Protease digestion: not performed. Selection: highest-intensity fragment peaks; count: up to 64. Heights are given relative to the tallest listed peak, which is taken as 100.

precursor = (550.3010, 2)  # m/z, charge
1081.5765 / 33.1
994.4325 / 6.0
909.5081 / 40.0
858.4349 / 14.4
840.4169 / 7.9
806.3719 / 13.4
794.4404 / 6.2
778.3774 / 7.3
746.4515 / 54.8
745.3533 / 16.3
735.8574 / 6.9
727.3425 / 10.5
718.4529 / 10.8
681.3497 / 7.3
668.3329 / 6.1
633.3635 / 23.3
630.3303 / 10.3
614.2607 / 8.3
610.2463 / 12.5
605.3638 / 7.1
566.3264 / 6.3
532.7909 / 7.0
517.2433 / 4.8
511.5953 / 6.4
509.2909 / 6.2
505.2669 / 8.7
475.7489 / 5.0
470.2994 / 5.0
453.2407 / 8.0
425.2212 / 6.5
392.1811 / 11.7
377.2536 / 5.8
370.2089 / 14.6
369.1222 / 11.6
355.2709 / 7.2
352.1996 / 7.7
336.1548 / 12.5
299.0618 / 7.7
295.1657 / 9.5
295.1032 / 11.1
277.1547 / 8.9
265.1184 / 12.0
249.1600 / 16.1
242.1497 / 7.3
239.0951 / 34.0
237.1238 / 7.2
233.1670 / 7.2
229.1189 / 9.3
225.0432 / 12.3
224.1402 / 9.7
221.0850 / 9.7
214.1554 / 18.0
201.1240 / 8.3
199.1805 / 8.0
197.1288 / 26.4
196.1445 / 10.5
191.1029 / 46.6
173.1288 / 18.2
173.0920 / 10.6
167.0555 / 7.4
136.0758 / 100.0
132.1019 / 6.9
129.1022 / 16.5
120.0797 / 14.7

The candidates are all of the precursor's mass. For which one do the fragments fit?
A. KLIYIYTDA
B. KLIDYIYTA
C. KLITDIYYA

KLIDYIYTA, option B. Matching b and y ions: 3 for A, 8 for B and 3 for C.

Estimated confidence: confident, 99%
Identified fragments: 136.0758 imm Y, 173.0920 y2-H2O+, 191.1029 y2+, 336.1548 y3-H2O+, 355.2709 b3+, 392.1811 IDY internal, 470.2994 b4+, 505.2669 LIDY internal, 605.3638 a5+, 633.3635 b5+, 718.4529 a6+, 727.3425 y6-H2O+, 745.3533 y6+, 746.4515 b6+, 840.4169 y7-H2O+, 858.4349 y7+, 909.5081 b7+